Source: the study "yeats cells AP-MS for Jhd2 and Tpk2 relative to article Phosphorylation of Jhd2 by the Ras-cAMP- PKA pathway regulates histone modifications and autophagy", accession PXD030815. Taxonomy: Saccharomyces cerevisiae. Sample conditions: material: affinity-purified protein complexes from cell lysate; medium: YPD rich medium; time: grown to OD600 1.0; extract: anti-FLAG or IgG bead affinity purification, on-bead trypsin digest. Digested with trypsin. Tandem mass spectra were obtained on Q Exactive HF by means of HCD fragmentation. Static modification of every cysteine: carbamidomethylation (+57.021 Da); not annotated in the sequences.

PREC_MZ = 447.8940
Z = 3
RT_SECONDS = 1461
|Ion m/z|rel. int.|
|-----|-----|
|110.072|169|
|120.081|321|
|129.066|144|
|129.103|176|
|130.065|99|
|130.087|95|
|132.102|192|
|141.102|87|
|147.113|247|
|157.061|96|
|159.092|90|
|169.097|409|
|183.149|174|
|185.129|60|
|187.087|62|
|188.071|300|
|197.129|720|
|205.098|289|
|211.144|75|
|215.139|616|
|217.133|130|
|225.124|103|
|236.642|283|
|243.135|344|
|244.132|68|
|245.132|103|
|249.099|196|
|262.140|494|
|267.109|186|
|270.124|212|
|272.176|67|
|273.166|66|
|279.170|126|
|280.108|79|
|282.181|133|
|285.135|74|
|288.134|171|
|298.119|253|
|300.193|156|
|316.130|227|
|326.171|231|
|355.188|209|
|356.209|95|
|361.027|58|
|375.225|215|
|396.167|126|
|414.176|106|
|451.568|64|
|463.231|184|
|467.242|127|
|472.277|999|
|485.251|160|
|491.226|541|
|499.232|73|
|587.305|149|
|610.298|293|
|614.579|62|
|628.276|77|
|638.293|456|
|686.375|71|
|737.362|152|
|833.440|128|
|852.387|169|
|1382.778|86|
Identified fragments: 147.113 (y1 +K), 262.140 (y2 +D), 375.225 (y3 +L), 472.277 (y4 +P), 236.642 (y4++), 587.305 (y5 +D), 686.375 (y6 +V), 833.440 (y7 +F), 243.135 (b2 +EI), 129.103 (y1-H2O), 130.087 (y1-NH3), 244.132 (y2-H2O), 225.124 (b2-H2O), 491.226 (b4-H2O), 638.293 (b5-H2O), 737.362 (b6-H2O), 852.387 (b7-H2O), 215.139 (a2), 183.149 (PL-CO internal), 211.144 (PL internal), 249.099 (EH-H2O internal), 267.109 (EH internal), 285.135 (HF internal), 326.171 (DPL internal), 396.167 (EHF-H2O internal), 414.176 (EHF internal), 499.232 (HFVD internal), 110.072 (immonium H), 120.081 (immonium F)
Candidates, best first:
1. EIEHFVDPLDK (near certain, 99%)
Calculated monoisotopic mass: 1340.6612 Da
Precursor error: -0.8 ppm
Bonds covered: 8 of 10
Taxon: Saccharomyces cerevisiae
Observed mass: 1340.660 Da
Order not fixed by the main ion series: E1-I2, E3-H4